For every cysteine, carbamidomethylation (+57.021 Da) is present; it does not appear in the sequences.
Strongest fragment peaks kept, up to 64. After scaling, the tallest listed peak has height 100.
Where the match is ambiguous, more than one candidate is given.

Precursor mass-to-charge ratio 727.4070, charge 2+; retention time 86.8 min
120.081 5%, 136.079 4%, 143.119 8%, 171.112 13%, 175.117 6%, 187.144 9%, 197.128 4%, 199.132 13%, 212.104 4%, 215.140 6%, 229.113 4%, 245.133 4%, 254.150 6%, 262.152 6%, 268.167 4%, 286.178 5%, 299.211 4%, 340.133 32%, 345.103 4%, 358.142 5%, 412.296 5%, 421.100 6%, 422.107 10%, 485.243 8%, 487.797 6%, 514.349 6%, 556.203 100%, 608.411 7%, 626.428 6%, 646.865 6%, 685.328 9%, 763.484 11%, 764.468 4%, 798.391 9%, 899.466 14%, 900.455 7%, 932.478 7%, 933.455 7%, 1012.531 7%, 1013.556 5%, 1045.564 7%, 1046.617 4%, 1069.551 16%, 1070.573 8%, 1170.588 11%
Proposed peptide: VALTGLTIAEYFR [0.99]
Modifications: none
Molecular formula: C68H108N16O19
Calculated monoisotopic mass: 1452.7977 Da
Mass error: +1.2 ppm
Backbone bonds with an ion: 9 of 12
Protein match: ATP synthase subunit beta (atpD, Q97PT6)
Position in protein: 225-237
Taxon: Streptococcus pneumoniae
Residues the ladder does not order: V1-A2, A9-E10, Y11-F12
Ion assignments:
y9	1069.551
y7	899.466
b2	171.112
y10	1170.588
y6	798.391
y5	685.328
a2	143.119
y3	485.243
y8	1012.531
y1	175.117
imm F	120.081
imm Y	136.079

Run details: Taxon: Streptococcus pneumoniae TIGR4. Sample conditions: strain: TIGR4; material: purified 70S ribosome; genotype: wild type; extract: in-gel trypsin digest, three gel slices. Digestion enzyme: trypsin. Measured on Q Exactive HF.